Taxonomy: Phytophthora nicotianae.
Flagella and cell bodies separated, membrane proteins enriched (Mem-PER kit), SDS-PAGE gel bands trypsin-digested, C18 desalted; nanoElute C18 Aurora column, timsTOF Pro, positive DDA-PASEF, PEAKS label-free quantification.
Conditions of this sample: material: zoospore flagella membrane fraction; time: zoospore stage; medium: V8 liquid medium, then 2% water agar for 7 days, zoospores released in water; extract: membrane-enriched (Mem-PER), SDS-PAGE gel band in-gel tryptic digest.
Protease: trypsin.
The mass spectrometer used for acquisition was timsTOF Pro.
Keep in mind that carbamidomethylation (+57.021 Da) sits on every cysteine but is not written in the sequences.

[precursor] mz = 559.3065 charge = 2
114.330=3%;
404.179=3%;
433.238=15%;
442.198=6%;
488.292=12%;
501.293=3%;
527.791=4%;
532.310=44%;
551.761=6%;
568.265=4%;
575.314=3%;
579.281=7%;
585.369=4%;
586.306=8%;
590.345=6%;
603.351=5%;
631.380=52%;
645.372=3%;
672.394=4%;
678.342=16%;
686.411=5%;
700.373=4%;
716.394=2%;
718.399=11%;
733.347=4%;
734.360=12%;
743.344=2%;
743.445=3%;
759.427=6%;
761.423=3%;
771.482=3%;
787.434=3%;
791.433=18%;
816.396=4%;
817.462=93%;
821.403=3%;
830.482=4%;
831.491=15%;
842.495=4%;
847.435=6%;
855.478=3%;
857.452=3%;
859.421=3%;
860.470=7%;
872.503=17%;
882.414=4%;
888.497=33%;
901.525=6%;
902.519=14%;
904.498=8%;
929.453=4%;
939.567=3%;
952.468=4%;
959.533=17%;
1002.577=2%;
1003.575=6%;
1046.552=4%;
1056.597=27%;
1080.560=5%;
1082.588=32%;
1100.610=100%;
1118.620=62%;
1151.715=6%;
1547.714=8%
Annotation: 433.24: y5, 532.31: y6, 586.31: b6, 631.38: y7, 817.46: y8, 888.50: y9, 959.53: y10, 1046.55: y11
Suggested sequence: ASAAWVVGSAAK (confidence 0.99)
Elemental formula: C50H80N14O15 | Backbone bonds with an ion: 7 of 11 | Precursor neutral mass: 1116.598 Da